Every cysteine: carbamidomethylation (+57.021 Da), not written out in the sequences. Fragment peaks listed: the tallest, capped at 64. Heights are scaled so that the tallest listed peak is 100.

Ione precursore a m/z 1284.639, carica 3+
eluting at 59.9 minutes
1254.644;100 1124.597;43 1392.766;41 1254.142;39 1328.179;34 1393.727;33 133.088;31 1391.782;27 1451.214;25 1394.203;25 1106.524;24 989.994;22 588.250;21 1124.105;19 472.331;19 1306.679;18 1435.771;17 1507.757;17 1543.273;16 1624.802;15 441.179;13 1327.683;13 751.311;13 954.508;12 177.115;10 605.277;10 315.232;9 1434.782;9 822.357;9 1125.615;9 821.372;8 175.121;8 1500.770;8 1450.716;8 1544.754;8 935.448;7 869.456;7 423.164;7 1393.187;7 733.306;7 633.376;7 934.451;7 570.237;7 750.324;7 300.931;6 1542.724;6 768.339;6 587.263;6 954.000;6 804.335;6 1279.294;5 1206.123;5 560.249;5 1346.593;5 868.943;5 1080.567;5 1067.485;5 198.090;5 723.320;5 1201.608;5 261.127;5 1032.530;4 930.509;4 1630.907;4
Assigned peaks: 175.12 is y1, 198.09 is b3-H2O, 441.18 is b6-NH3, 472.33 is y4, 587.26 is b7-H2O, 588.25 is b7-NH3, 605.28 is b7, 750.32 is b8-H2O, 751.31 is b8-NH3, 768.34 is b8, 821.37 is b9-H2O, 822.36 is b9-NH3, 868.94 is y16^2+, 934.45 is b10-H2O, 935.45 is b10-NH3, 954.00 is y18^2+, 954.51 is y18^2+ iso1, 1067.49 is b11, 1080.57 is y10, 1124.11 is y22^2+, 1124.60 is y22^2+ iso1, 1254.14 is y24^2+, 1254.64 is y24^2+ iso1, 1306.68 is y12, 1327.68 is y25^2+, 1328.18 is y25^2+ iso1, 1393.19 is y26^2+, 1450.72 is y27^2+, 1451.21 is y27^2+ iso1, 1500.77 is y14
Suggested sequence: GGTAGNFYALDMFPYPSGVGLHVGHPEGYTATDILAR, 0.90
PTMs: none; Chemical formula: C175H255N45O52S; Calculated monoisotopic mass: 3850.8413 Da; Intensity explained: 54%; Cleavages seen: 14 of 36; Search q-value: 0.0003; Taxon: Brochothrix thermosphacta; Measured neutral mass: 3850.895 Da

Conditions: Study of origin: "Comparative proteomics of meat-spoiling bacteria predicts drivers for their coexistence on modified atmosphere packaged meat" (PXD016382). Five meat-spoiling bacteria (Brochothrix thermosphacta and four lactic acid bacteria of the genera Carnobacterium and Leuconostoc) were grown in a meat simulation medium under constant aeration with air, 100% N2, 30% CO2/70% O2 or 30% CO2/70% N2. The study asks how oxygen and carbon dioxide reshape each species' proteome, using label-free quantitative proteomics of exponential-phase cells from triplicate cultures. Conditions of this sample: material: bacterial cells; medium: meat simulation medium; time: exponential growth phase. The protein sample was treated with trypsin for digestion. Instrument: Q Exactive HF-X (fragmentation by HCD).